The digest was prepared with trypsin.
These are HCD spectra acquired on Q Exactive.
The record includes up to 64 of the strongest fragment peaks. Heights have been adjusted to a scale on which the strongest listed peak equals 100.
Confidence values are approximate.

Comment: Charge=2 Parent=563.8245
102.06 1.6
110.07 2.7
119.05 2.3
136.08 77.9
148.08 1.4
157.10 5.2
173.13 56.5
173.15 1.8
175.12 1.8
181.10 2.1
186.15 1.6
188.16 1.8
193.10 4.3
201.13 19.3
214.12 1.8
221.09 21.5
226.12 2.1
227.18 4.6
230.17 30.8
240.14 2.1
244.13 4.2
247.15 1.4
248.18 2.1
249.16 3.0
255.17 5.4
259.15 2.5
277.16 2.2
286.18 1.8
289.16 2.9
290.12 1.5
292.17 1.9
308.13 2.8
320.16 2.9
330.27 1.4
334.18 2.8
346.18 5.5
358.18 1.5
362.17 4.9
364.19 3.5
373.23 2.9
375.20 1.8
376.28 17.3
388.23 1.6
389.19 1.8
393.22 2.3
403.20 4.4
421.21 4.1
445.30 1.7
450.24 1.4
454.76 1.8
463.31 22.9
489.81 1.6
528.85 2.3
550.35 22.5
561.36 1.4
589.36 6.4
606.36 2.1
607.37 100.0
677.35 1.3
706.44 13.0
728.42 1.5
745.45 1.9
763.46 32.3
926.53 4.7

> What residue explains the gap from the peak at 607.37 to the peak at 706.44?
The residue mass of valine (V) is 99.07, which matches the gap of 99.07.

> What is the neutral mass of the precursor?
1125.634 Da, calculated as (m/z − 1.00728) × 2.

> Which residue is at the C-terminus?
That is lysine (K).

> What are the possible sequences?
SLYGVGSSK[+229.1629]
Confidence in the match: 0.99

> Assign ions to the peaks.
[(376.28, "y1"), (463.31, "y2"), (550.35, "y3"), (607.37, "y4"), (706.44, "y5"), (763.46, "y6"), (926.53, "y7"), (201.13, "b2"), (364.19, "b3"), (421.21, "b4"), (445.30, "y2-H2O"), (589.36, "y4-H2O"), (745.45, "y6-H2O"), (373.23, "y6-H2O 2+"), (454.76, "y7-H2O 2+"), (346.18, "b3-H2O"), (403.20, "b4-H2O"), (173.13, "a2"), (393.22, "a4"), (157.10, "int. GV"), (193.10, "int. YG-CO"), (214.12, "int. GVG"), (221.09, "int. YG"), (226.12, "int. VGS-H2O"), (244.13, "int. VGS"), (249.16, "int. LY-CO"), (277.16, "int. LY"), (320.16, "int. YGV"), (334.18, "int. LYG"), (136.08, "imm. Y"), (230.17, "intact tag")]

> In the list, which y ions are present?
y1, y2, y3, y4, y5, y6 and y7.

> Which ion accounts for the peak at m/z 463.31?
The ion y2 accounts for m/z 463.31: the last 2 residues (SK), charge 1+.

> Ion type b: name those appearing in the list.
b2, b3 and b4.

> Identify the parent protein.
Keratin, type II cytoskeletal 6A (Krt6a, P50446, Mus musculus), residues 58 to 66; the same sequence is also encoded elsewhere (other genes: 2).